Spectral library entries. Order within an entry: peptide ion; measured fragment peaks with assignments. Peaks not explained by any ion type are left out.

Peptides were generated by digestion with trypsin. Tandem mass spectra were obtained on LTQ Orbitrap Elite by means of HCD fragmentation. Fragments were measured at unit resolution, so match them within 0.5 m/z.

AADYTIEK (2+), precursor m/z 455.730
(115.10 999) [a2]
(129.13 131) [y1-H2O]
(136.06 392) [imm Y]
(143.10 433) [b2]
(147.08 194) [y1]
(258.07 288) [b3]
(276.18 218) [y2]
(371.21 71) [y3-H2O]
(389.30 197) [y3]
(490.33 218) [y4]
(617.28 78) [b6-H2O]
(653.36 350) [y5]
(768.43 975) [y6]
(769.47 311) [y6 M+1]
(839.52 295) [y7]
(840.47 147) [y7 M+1]
Confidence: secure

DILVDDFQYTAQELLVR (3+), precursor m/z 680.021
(175.17 164) [y1]
(201.14 999) [a2]
(229.14 615) [b2]
(274.19 163) [y2]
(342.23 388) [b3]
(387.33 187) [y3]
(441.26 91) [b4]
(500.37 234) [y4]
(501.38 75) [y4 M+1]
(602.01 70) [y10-H2O++]
(629.47 291) [y5]
(630.51 135) [y5 M+1]
(671.36 73) [b6]
(740.52 57) [y6-NH3]
(757.55 404) [y6]
(758.51 208) [y6 M+1]
(828.56 427) [y7]
(829.55 234) [y7 M+1]
(929.62 430) [y8]
(930.60 262) [y8 M+1]
(1075.63 67) [y9-NH3]
(1092.70 380) [y9]
(1093.66 287) [y9 M+1]
(1220.76 104) [y10]
(1221.76 77) [y10 M+1]
Confidence: secure

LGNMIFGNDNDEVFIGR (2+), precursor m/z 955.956
(175.08 39) [y1]
(232.16 166) [y2]
(285.17 432) [b3]
(345.21 87) [y3]
(388.21 99) [a4]
(398.22 44) [b4-H2O]
(399.19 77) [b4-NH3]
(416.26 234) [b4]
(417.22 43) [b4 M+1]
(492.32 201) [y4]
(501.28 122) [a5]
(512.20 71) [b5-NH3]
(529.30 74) [b5]
(591.39 78) [y5]
(720.41 119) [y6]
(835.44 46) [y7]
(949.52 133) [y8]
(950.53 44) [y8 M+1]
(1064.54 105) [y9]
(1178.57 113) [y10]
(1179.54 48) [y10 M+1]
(1218.57 45) [y11-NH3]
(1235.59 545) [y11]
(1236.57 255) [y11 M+1]
(1364.75 44) [y12-H2O]
(1365.69 75) [y12-NH3]
(1382.73 999) [y12]
(1383.69 509) [y12 M+1]
(1495.81 237) [y13]
(1496.79 111) [y13 M+1]
Confidence: secure